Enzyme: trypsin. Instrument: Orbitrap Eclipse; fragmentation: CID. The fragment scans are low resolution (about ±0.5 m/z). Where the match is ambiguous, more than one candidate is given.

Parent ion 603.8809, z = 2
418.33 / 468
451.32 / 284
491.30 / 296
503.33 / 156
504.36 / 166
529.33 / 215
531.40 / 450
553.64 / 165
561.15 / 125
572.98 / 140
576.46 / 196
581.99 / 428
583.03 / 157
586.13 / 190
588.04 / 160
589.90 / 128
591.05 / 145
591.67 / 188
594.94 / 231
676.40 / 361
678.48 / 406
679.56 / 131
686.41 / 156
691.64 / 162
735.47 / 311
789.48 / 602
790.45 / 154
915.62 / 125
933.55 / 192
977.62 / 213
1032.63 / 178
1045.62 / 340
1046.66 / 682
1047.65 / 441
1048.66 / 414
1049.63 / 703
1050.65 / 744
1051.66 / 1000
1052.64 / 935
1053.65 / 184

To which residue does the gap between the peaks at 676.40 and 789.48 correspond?
Subtraction gives 113.08, which matches the residue mass of leucine or isoleucine (L/I) (113.08).

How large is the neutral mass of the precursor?
1205.747 Da. Working: subtract the proton mass 1.00728 from the m/z, then multiply by 2.

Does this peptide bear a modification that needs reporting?
Yes, report a TMTpro tag on the N-terminus.

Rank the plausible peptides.
(tmtpro)-LLFGPTVR
How sure: 99%
Not ruled out: none close

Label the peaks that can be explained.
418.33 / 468 [b1]
451.32 / 284 [?]
491.30 / 296 [?]
503.33 / 156 [a2]
504.36 / 166 [?]
529.33 / 215 [y5]
531.40 / 450 [b2]
553.64 / 165 [?]
561.15 / 125 [?]
572.98 / 140 [?]
576.46 / 196 [?]
581.99 / 428 [?]
583.03 / 157 [?]
586.13 / 190 [?]
588.04 / 160 [?]
589.90 / 128 [?]
591.05 / 145 [?]
591.67 / 188 [?]
594.94 / 231 [precursor-H2O^2+]
676.40 / 361 [y6]
678.48 / 406 [b3]
679.56 / 131 [b3 isotope]
686.41 / 156 [?]
691.64 / 162 [?]
735.47 / 311 [b4]
789.48 / 602 [y7]
790.45 / 154 [y7 isotope]
915.62 / 125 [b6-H2O]
933.55 / 192 [b6]
977.62 / 213 [?]
1032.63 / 178 [b7]
1045.62 / 340 [?]
1046.66 / 682 [?]
1047.65 / 441 [?]
1048.66 / 414 [?]
1049.63 / 703 [?]
1050.65 / 744 [?]
1051.66 / 1000 [?]
1052.64 / 935 [?]
1053.65 / 184 [?]

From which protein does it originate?
Small ribosomal subunit protein uS2m (MRPS2, Q9Y399), residues 181 to 188.

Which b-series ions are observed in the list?
b1, b2, b3, b4, b6 and b7.